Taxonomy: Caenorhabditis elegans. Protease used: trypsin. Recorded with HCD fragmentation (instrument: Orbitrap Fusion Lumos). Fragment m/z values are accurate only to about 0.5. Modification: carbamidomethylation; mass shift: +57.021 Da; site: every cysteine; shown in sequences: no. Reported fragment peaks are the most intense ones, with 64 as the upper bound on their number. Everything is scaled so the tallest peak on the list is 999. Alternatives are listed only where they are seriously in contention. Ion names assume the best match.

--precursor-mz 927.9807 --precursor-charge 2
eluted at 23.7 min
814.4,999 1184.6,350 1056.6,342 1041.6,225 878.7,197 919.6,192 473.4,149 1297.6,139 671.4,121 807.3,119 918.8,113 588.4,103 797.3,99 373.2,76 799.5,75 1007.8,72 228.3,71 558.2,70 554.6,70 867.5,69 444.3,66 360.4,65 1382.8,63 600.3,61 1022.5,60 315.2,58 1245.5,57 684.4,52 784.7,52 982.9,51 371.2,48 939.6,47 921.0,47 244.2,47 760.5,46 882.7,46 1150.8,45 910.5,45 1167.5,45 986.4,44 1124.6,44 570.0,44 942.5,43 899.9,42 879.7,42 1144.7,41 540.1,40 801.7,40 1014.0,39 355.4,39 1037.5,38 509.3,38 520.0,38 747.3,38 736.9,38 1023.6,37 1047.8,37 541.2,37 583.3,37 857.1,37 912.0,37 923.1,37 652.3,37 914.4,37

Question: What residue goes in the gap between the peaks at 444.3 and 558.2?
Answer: The distance between the peaks is 113.9, which fits the residue mass of asparagine (N), 114.0.

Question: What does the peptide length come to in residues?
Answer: 16 residues.

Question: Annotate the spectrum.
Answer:
360.4,y3
473.4,y4
588.4,y5
814.4,y7
1056.6,y9
1184.6,y10
1297.6,y11
878.7,y15 2+
228.3,b2
315.2,b3
444.3,b4
558.2,b5
671.4,b6
799.5,b7
1041.6,b9
1382.8,b12
797.3,y7-NH3
918.8,precursor-H2O 2+

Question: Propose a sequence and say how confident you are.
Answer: VKSENLQEIPEDIANR 99%